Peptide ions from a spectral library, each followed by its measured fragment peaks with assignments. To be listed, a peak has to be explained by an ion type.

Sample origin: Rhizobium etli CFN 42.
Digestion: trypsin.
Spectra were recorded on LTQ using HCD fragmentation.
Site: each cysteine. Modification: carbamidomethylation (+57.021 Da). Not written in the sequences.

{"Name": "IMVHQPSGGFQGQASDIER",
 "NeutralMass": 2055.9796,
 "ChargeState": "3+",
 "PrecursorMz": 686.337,
 "ms2": [[110.072,3.4,"H immonium"],[120.081,36.1,"F immonium"],[175.120,13.2,"y1"],[177.103,4.3,"internal GF-CO"],[186.088,9.0,"internal QG"],[205.098,2.4,"internal GF"],[217.138,15.4,"a2"],[237.136,3.3,"internal VH"],[245.133,9.3,"b2"],[257.125,2.2,"internal GQA"],[266.126,6.4,"internal HQ"],[276.136,6.8,"internal FQ"],[304.163,8.5,"y2"],[314.147,2.3,"internal QGQ"],[365.195,6.8,"internal VHQ"],[390.178,1.7,"internal GGFQ"],[400.700,5.2,"y7-H2O++"],[417.248,19.2,"y3"],[429.703,2.2,"y8-NH3++"],[453.267,2.3,"a4"],[454.229,2.7,"b9++"],[481.260,8.4,"b4"],[493.240,9.5,"y9-H2O++"],[496.236,4.0,"internal MVHQ"],[527.762,4.6,"b10++"],[532.275,12.4,"y4"],[574.265,4.1,"internal PSGGFQ"],[581.325,2.2,"a5"],[591.791,5.6,"b11++"],[592.293,5.7,"b5-NH3"],[601.299,1.9,"y5-H2O"],[609.321,37.7,"b5"],[619.308,52.8,"y5"],[672.333,2.5,"y6-H2O"],[680.334,1.7,"prec-H2O+++"],[684.330,1.7,"b13++"],[690.345,74.1,"y6"],[719.853,1.6,"b14++"],[724.845,4.1,"y14++"],[775.400,2.1,"b7-H2O"],[793.405,5.4,"b7"],[800.394,2.2,"y7-H2O"],[801.377,7.8,"y7-NH3"],[818.404,20.3,"y7"],[850.428,6.0,"b8"],[857.410,3.5,"y16++"],[858.400,12.5,"y8-NH3"],[875.425,100.0,"y8"],[889.438,2.1,"b9-H2O"],[890.422,2.0,"b9-NH3"],[906.939,1.6,"y17++"],[907.449,41.8,"b9"],[985.474,2.4,"y9-H2O"],[986.458,19.0,"y9-NH3"],[1003.486,16.7,"y9"],[1026.525,7.0,"a10"],[1054.519,33.3,"b10"],[1182.575,8.8,"b11"],[1239.601,7.2,"b12"],[1367.658,1.6,"b13"],[1448.679,2.7,"y14"]]}
Estimated probability: 99%

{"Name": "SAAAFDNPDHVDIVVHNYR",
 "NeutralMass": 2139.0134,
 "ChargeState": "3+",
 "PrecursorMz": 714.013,
 "ms2": [[110.072,9.7,"H immonium"],[115.087,7.9,"internal AA-CO"],[120.081,19.1,"F immonium"],[131.082,73.1,"a2"],[136.076,5.2,"Y immonium"],[143.082,9.9,"internal AA"],[159.077,87.5,"b2"],[175.120,18.2,"y1"],[191.119,7.4,"internal AF-CO"],[212.104,7.4,"b3-H2O"],[219.114,5.3,"internal AF"],[230.115,100.0,"b3"],[237.135,4.6,"internal HV"],[263.104,5.8,"internal FD"],[273.157,8.7,"a4"],[283.141,6.1,"b4-H2O"],[295.147,10.5,"y4++"],[301.152,27.2,"b4"],[334.140,4.2,"internal AFD"],[338.184,6.2,"y2"],[344.682,9.8,"y5++"],[350.147,6.1,"internal PDH"],[377.148,6.1,"internal FDN"],[405.179,5.1,"internal AAFD"],[449.217,5.5,"internal PDHV"],[450.757,5.5,"y7++"],[452.227,19.2,"y3"],[564.245,7.5,"internal PDHVD"],[589.286,50.6,"y4"],[626.336,30.9,"y10++"],[637.647,5.9,"y16+++"],[637.979,7.9,"y16+++ isotope"],[661.327,4.8,"y17+++"],[683.849,4.6,"y11++"],[688.355,48.2,"y5"],[723.372,10.3,"y12-H2O++"],[732.376,63.2,"y12++"],[780.395,5.4,"y13-H2O++"],[780.887,11.6,"y13-NH3++"],[787.425,33.9,"y6"],[789.397,46.6,"y13++"],[838.403,7.7,"y14-NH3++"],[846.911,51.2,"y14++"],[900.509,30.6,"y7"],[911.937,11.4,"y15-NH3++"],[920.446,85.4,"y15++"],[947.457,9.4,"y16-NH3++"],[955.965,65.3,"y16++"],[982.974,11.0,"y17-NH3++"],[991.484,52.4,"y17++"],[1015.536,65.7,"y8"],[1114.604,37.5,"y9"],[1240.525,7.5,"b12"],[1251.667,21.8,"y10"],[1353.604,4.7,"b13"],[1366.693,7.6,"y11"],[1463.747,11.7,"y12"]]}
Estimated probability: 99%

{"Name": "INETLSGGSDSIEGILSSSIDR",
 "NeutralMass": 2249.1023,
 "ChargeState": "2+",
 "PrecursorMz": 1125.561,
 "ms2": [[175.120,54.9,"y1"],[183.114,5.6,"internal LS-H2O"],[187.145,6.3,"internal TL-CO"],[197.129,4.0,"internal TL-H2O"],[200.141,4.7,"a2"],[201.124,5.5,"internal LS"],[211.109,8.5,"b2-NH3"],[213.088,9.6,"internal ET-H2O"],[215.140,6.6,"internal TL"],[216.099,4.0,"internal NE-CO"],[226.083,10.7,"internal NE-H2O"],[228.135,55.3,"b2"],[231.099,4.0,"internal ET"],[244.094,38.5,"internal NE"],[290.148,14.7,"y2"],[327.132,44.2,"internal NET-H2O"],[329.184,3.9,"a3"],[340.152,8.8,"b3-NH3"],[345.142,25.5,"internal NET"],[357.179,38.0,"b3"],[403.232,9.0,"y3"],[440.216,59.8,"b4-H2O"],[441.199,9.0,"b4-NH3"],[458.227,38.1,"b4"],[490.264,20.6,"y4"],[543.318,9.8,"a5"],[553.301,12.3,"b5-H2O"],[571.311,9.9,"b5"],[577.297,32.0,"y5"],[640.333,5.8,"b6-H2O"],[658.345,6.4,"b6"],[664.329,83.1,"y6"],[777.414,100.0,"y7"],[890.499,11.3,"y8"],[947.521,76.9,"y9"],[1043.476,4.4,"b11-H2O"],[1044.470,5.8,"b11-H2O isotope"],[1058.560,6.5,"y10-H2O"],[1076.563,70.0,"y10"],[1077.566,76.3,"y10 isotope"],[1189.650,19.5,"y11"],[1190.650,25.1,"y11 isotope"],[1276.681,37.2,"y12"],[1391.704,19.8,"y13"],[1478.743,15.9,"y14"],[1535.765,23.1,"y15"],[1592.784,40.8,"y16"],[1661.802,4.7,"y17-H2O"],[1679.817,44.1,"y17"],[1792.906,7.3,"y18"]]}
Estimated probability: 99%

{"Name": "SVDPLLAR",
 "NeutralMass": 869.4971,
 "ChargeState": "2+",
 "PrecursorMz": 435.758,
 "ms2": [[158.093,1.3,"y1-NH3"],[159.114,89.3,"a2"],[175.120,10.7,"y1"],[183.150,4.0,"internal PL-CO"],[185.093,2.7,"internal DP-CO"],[187.109,22.4,"b2"],[211.145,2.9,"internal PL"],[213.088,1.9,"internal DP"],[215.104,2.1,"internal VD"],[246.157,5.6,"y2"],[284.125,1.0,"b3-H2O"],[285.193,14.0,"y5++"],[302.136,7.4,"b3"],[324.229,2.1,"internal PLL"],[326.173,2.9,"internal DPL"],[342.215,1.5,"y3-NH3"],[342.708,1.2,"y6++"],[359.242,12.2,"y3"],[395.268,1.3,"internal PLLA"],[439.257,1.5,"internal DPLL"],[472.326,11.5,"y4"],[552.354,3.0,"y5-NH3"],[569.379,100.0,"y5"],[666.395,1.6,"y6-H2O"],[667.383,1.6,"y6-NH3"],[684.407,40.9,"y6"]]}
Estimated probability: 99%

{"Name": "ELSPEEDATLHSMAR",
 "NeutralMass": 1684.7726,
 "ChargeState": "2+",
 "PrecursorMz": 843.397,
 "ms2": [[110.072,3.4,"H immonium"],[175.120,27.4,"y1"],[215.140,41.0,"a2"],[243.135,100.0,"b2"],[246.157,4.7,"y2"],[312.157,8.7,"b3-H2O"],[330.167,3.5,"b3"],[464.230,3.8,"y4"],[601.293,4.8,"y5"],[678.817,18.3,"y12++"],[722.333,4.1,"y13++"],[756.342,4.4,"b14++"],[815.419,3.4,"y7"],[834.393,3.2,"prec-H2O++"],[1001.486,3.0,"y9"],[1356.629,13.8,"y12"]]}
Estimated probability: 99%

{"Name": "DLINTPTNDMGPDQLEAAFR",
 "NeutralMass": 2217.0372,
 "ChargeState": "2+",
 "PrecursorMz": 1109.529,
 "ms2": [[120.082,3.7,"F immonium"],[175.120,28.2,"y1"],[201.124,22.4,"a2"],[216.099,27.0,"internal NT"],[228.135,12.4,"internal IN"],[229.119,36.4,"b2"],[295.142,3.7,"internal NTP-H2O"],[311.172,3.6,"internal INT-H2O"],[313.153,5.0,"internal NTP"],[322.189,15.5,"y2"],[329.183,9.6,"internal INT"],[331.127,8.1,"internal TND"],[342.204,16.4,"b3"],[376.195,4.8,"y3-NH3"],[393.227,14.6,"y3"],[428.180,19.3,"internal PTND"],[456.247,7.0,"b4"],[464.264,21.8,"y4"],[539.286,6.9,"b5-H2O"],[540.270,3.7,"b5-NH3"],[557.296,15.5,"b5"],[559.220,5.0,"internal PTNDM"],[593.307,19.9,"y5"],[688.381,6.9,"y6-H2O"],[706.391,13.9,"y6"],[817.425,4.3,"y7-NH3"],[822.876,5.6,"y15-NH3++"],[831.386,25.7,"y15++"],[834.451,29.3,"y7"],[872.904,6.2,"y16-H2O++"],[881.910,7.6,"y16++"],[929.924,6.4,"y17-H2O++"],[1046.531,45.4,"y9"],[1103.552,92.8,"y10"],[1234.593,56.2,"y11"],[1349.621,24.0,"y12"],[1463.664,18.7,"y13"],[1564.711,10.9,"y14"],[1643.745,5.2,"y15-H2O"],[1644.742,9.3,"y15-NH3"],[1661.766,100.0,"y15"],[1762.806,7.3,"y16"],[1876.860,7.2,"y17"]]}
Estimated probability: 99%